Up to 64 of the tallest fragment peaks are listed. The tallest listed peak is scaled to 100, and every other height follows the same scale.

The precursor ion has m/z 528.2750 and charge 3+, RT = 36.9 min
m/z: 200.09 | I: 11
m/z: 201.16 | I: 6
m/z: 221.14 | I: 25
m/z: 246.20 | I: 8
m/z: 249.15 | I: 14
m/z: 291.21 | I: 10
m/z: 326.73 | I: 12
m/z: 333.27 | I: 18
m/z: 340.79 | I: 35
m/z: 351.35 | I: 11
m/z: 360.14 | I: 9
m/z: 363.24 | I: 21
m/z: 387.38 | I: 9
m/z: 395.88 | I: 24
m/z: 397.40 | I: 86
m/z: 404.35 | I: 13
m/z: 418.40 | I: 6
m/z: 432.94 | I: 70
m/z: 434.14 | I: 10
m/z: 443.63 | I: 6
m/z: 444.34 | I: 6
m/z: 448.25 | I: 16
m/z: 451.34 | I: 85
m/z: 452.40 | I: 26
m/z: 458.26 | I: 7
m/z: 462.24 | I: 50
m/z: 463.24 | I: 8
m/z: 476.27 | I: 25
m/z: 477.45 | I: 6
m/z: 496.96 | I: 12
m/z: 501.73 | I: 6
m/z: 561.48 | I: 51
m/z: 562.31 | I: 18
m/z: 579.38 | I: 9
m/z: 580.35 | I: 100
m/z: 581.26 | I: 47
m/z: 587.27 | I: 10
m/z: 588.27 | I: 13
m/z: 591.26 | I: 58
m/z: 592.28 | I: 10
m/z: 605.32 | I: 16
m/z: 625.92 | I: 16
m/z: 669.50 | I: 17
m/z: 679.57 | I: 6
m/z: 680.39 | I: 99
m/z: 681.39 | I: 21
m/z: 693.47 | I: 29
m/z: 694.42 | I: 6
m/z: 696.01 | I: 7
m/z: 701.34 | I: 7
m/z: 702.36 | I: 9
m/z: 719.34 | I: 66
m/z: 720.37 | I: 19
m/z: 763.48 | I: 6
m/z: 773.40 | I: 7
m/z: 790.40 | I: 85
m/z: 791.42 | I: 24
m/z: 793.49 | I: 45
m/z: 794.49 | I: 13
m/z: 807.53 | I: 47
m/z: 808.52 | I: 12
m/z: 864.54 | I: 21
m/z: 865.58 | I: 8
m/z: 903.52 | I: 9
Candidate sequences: {"(+304.21)-EM(+15.99)VLAQEESAR": "high"}
PTMs: an iTRAQ 8-plex tag on the N-terminus and oxidation on M2
Molecular formula: C58[13C]7H111N18[15N]O24S
Calculated mass: 1581.7975 Da
Error: +3.6 ppm
Share of listed intensity explained: 57%
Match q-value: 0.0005
Protein match: ELKS/RAB6-interacting/CAST family member 1 (Erc1, A0A8I6GKZ4)
Position in protein: 861-871
Observed mass: 1581.803 Da
Residues the ladder does not order: E1-M2, A10-R11
Interpreted peaks: 246.20 is y2+, 333.27 is y3+, 462.24 is y4+, 591.26 is y5+, 719.34 is y6+, 360.14 is y6++, 790.40 is y7+, 395.88 is y7++, 903.52 is y8+, 501.73 is y9++, 680.39 is b3+, 793.49 is b4+, 397.40 is b4++, 864.54 is b5+, 432.94 is b5++, 496.96 is b6++, 561.48 is b7++, 625.92 is b8++, 669.50 is b9++, 701.34 is y6-H2O+, 702.36 is y6-NH3+, 351.35 is y6-H2O++, 773.40 is y7-NH3+, 696.01 is b10-H2O++, 463.24 is y4+ isotope, 592.28 is y5+ isotope, 681.39 is b3+ isotope, 720.37 is y6+ isotope, 791.42 is y7+ isotope, 794.49 is b4+ isotope, 865.58 is b5+ isotope

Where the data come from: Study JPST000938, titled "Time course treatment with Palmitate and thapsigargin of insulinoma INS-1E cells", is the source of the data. Species sampled: Rattus rattus. Sample conditions: material: INS-1E insulinoma cells; strain: INS-1E. The proteins had been digested by trypsin. These are CID spectra acquired on LTQ Orbitrap Velos. Fragment masses are of low resolution, good to about 0.5 m/z.